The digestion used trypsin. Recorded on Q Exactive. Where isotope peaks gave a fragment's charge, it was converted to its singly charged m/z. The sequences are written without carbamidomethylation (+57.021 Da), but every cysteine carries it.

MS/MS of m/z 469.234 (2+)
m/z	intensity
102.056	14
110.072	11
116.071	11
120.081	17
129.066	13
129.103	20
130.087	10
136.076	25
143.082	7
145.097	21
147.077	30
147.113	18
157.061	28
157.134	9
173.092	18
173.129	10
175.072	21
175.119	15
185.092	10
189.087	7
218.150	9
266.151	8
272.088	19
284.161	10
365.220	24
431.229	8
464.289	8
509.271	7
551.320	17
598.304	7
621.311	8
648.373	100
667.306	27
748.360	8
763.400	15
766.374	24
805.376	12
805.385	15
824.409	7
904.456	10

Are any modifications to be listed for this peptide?
No, nothing to report.

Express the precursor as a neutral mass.
936.453 Da. Working: subtract the proton mass 1.00728 from the m/z, then multiply by 2.

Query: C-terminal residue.
It is lysine (K).

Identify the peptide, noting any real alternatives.
SSDPSVFAK
Conf.: 0.99
Next best: none in contention

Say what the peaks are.
imm. F = 120.081 | y1-H2O = 129.103 | y1-NH3 = 130.087 | a2 = 147.077 | y1 = 147.113 | b2-H2O = 157.061 | b2 = 175.072 | internal PS = 185.092 | y2 = 218.150 | internal PSV-H2O = 266.151 | b3-H2O = 272.088 | internal PSV = 284.161 | y3 = 365.220 | internal PSVF = 431.229 | y4 = 464.289 | y5 = 551.320 | y6 = 648.373 | y7 = 763.400

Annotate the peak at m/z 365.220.
That's y3 at m/z 365.220, in other words the last 3 residues (FAK), charge 1+.